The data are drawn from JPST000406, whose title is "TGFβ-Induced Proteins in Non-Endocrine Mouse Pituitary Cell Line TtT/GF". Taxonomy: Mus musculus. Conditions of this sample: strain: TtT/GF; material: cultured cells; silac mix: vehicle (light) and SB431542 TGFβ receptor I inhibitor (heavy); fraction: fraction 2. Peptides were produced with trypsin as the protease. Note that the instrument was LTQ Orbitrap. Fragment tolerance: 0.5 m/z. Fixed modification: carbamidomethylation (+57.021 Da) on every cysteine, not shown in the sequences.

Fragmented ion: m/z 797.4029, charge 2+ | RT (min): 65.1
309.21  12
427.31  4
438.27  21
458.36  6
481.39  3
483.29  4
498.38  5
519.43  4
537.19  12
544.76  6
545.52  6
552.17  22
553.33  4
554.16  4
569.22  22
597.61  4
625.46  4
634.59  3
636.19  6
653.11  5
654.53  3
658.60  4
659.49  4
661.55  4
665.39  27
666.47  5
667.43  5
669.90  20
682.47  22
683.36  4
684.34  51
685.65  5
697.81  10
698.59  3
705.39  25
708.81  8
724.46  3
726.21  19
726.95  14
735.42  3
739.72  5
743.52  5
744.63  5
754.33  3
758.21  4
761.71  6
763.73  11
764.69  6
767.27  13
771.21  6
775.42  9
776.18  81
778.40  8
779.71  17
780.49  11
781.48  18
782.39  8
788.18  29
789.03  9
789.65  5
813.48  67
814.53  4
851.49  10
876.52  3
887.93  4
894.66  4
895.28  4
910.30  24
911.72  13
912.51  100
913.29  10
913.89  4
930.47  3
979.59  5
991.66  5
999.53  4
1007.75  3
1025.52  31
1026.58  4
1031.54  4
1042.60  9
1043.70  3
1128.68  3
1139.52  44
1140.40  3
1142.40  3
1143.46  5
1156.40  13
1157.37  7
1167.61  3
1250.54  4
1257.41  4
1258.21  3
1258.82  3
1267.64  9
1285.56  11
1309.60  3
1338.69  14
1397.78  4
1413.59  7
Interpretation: ALAAQNIVEDMEQR[+6.0201] - 0.99
Modified residues: a heavy SILAC label on R14 | Chemical formula: C59[13C]6H110N20O24S | Calculated monoisotopic mass: 1592.7924 Da | Mass error: -0.7 ppm | Share of listed intensity explained: 50% | Backbone bonds with an ion: 10 of 13 | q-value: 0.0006 | From protein: UDP-N-acetylhexosamine pyrophosphorylase (Uap1, Q91YN5) | Protein's organism: Mus musculus | Observed mass: 1592.791 Da | Residues the ladder does not order: A1-L2, D10-E12
Matched peaks: 912.51 = y7, 813.48 = y6, 684.34 = y5, 1139.52 = y9, 1025.52 = y8, 665.39 = b7-NH3, 705.39 = y12²⁺, 552.17 = y4-NH3 or b6-NH3, 682.47 = b7, 569.22 = y4 or b6, 438.27 = y3 or b5-NH3, 669.90 = y11²⁺, 781.48 = b8, 1338.69 = y11, 309.21 = y2 or b4-H2O, 1285.56 = b12, 1267.64 = y10, 782.39 = b8 M+1, 1413.59 = b13, 666.47 = b7-NH3 M+1, 427.31 = a5, 1026.58 = y8 M+1, 683.36 = b7 M+1, 814.53 = y6 M+1, 1140.40 = y9 M+1